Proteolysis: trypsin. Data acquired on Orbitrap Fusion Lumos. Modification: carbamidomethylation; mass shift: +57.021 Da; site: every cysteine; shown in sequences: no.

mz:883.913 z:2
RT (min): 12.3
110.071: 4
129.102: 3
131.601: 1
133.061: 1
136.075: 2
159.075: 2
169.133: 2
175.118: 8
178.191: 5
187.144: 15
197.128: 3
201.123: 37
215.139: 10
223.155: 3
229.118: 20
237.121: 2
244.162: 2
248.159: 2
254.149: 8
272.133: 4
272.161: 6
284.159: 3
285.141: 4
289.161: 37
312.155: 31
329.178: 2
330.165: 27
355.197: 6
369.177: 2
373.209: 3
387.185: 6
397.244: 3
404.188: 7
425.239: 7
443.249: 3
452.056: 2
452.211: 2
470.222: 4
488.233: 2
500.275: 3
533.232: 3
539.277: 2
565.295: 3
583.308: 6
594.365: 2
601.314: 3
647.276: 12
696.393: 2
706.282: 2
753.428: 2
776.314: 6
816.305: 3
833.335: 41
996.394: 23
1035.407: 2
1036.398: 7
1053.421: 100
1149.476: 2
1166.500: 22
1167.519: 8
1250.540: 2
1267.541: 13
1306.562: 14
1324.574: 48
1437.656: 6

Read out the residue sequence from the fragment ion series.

Precursor (2+) at m/z 883.913: neutral mass 1765.811 Da.

The y series goes from the C-terminus, and its starting value is water plus a proton (19.018):
y1 175.118: +156.100 = R
y2 289.161: +114.043 = N
y3 404.188: +115.027 = D
y4 533.232: +129.044 = E
y5 647.276: +114.044 = N
y6 776.314: +129.038 = E
y7 833.335: +57.021 = G
y8 996.394: +163.059 = Y
y9 1053.421: +57.027 = G
y10 1166.500: +113.079 = L/I
y11 1267.541: +101.041 = T
y12 1324.574: +57.033 = G
y13 1437.656: +113.082 = L/I
Delta mass, final y ion to intact peptide (MH+): 329.16 = a stretch that the mass alone does not identify

With a proton (1.007) as the starting point, the b ladder from the N-terminus reads:
b2 229.118: +228.111 = a gap that could be D + L/I, or E + V, or M + P
b3 330.165: +101.047 = T
b4 443.249: +113.084 = L/I
b5 500.275: +57.026 = G
b6 601.314: +101.039 = T

So far the sequence reads <gap 228.111>TLGTLGYGENEDNR, with masses in place of the unread parts. I and L are not distinguished.

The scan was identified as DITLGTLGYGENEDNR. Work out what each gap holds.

The gap of 228.111 is DI, calculated 228.111.
The peptide's calculated mass is 1765.812 Da.

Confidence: 99%
Labelled peaks: 1053.421: y9+; 1324.574: y12+; 833.335: y7+; 289.161: y2+; 201.123: a2+; 312.155: b3-H2O+; 330.165: b3+; 996.394: y8+; 1166.500: y10+; 229.118: b2+; 187.144: int. IT-CO; 1306.562: y12-H2O+; 1267.541: y11+; 647.276: y5+; 215.139: int. IT; 254.149: int. TLG-H2O; 175.118: y1+; 425.239: b4-H2O+; 1036.398: y9-NH3+; 404.188: y3+; 583.308: b6-H2O+; 1437.656: y13+; 776.314: y6+; 272.161: int. TLG; 272.133: y2-NH3+; 197.128: int. IT-H2O; 601.314: b6+; 500.275: b5+; 443.249: b4+; 533.232: y4+; 373.209: int. TLGT; 816.305: y7-NH3+; 159.075: int. GT; 329.178: int. GTLG; 696.393: b7-H2O+; 1035.407: y9-H2O+; 1149.476: y10-NH3+; 136.075: Y immonium